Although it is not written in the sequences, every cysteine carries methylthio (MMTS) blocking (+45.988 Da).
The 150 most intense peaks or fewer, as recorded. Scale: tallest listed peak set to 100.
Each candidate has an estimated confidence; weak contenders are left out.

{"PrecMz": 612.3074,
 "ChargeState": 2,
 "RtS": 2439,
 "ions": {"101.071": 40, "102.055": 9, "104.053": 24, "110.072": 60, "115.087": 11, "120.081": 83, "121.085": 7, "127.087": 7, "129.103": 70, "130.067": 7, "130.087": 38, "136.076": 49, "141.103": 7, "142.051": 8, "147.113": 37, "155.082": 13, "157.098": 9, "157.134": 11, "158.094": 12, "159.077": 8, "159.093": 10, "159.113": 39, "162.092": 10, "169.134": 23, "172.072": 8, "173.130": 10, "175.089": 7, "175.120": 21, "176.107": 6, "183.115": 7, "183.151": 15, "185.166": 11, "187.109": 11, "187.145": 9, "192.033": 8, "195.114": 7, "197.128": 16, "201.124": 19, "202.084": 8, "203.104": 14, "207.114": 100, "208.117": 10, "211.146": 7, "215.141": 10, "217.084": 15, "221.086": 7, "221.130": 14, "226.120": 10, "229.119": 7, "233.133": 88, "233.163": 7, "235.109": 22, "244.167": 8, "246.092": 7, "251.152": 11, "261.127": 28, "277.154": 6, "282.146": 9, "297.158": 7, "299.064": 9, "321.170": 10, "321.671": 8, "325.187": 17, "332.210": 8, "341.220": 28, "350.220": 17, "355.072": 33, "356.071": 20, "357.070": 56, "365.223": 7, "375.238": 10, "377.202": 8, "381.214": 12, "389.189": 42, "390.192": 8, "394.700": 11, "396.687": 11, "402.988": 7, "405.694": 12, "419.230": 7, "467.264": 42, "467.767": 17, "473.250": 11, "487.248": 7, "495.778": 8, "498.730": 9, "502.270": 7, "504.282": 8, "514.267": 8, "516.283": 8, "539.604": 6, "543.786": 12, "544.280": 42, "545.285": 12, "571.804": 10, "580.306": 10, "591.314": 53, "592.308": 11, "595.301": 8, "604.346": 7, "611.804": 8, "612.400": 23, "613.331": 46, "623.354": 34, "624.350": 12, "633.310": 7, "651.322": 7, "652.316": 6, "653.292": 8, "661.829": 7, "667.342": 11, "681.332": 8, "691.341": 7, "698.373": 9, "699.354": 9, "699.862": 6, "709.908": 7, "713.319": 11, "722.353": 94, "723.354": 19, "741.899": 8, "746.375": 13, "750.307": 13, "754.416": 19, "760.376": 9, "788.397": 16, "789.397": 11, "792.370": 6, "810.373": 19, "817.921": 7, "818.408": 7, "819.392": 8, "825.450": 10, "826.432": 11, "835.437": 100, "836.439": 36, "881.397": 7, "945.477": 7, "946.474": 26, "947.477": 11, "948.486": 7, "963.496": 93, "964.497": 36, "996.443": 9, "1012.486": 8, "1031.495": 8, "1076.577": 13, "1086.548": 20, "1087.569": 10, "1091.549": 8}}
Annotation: 175.120 -> y1 +R, 375.238 -> y3 +TV, 504.282 -> y4 +E, 591.314 -> y5 +S, 722.353 -> y6 +M, 835.437 -> y7 +L, 963.496 -> y8 +Q, 1076.577 -> y9 +L, 261.127 -> b2 +M[Oxidation]L, 389.189 -> b3 +Q, 502.270 -> b4 +L, 633.310 -> b5 +M, 158.094 -> y1-NH3, 487.248 -> y4-NH3, 818.408 -> y7-NH3, 945.477 -> y8-H2O, 946.474 -> y8-NH3, 473.250 -> y8-H2O²⁺, 197.128 -> b2-CH4SO, 325.187 -> b3-CH4SO, 1031.495 -> b9-H2O, 233.133 -> a2, 101.071 -> imm(Q), 102.055 -> imm(E), 104.053 -> imm(M), 390.192 -> b3 isotope, 723.354 -> y6 isotope, 836.439 -> y7 isotope, 947.477 -> y8-NH3 isotope, 948.486 -> y8-NH3 2nd isotope, 964.497 -> y8 isotope
Matches:
#1 M[Oxidation]LQLMSETVR (confident)
Modifications: oxidation on M1 | Elemental formula: C50H90N14O17S2 | Monoisotopic mass: 1222.6050 Da | Precursor mass error: -3.9 ppm | Explained intensity: 32% | Bonds covered: 8 of 9 | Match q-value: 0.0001 | Order not fixed by the main ion series: T8-V9

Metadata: Taxon: Saccharomyces cerevisiae. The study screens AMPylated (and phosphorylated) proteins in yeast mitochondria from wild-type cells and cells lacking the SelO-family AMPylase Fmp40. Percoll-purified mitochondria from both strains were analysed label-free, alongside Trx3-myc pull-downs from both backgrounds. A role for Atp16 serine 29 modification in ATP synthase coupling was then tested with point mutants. Experimental condition: material: mitochondria; method: Orbitrap Exploris 480, DDA positive mode. The enzyme used for digestion was trypsin.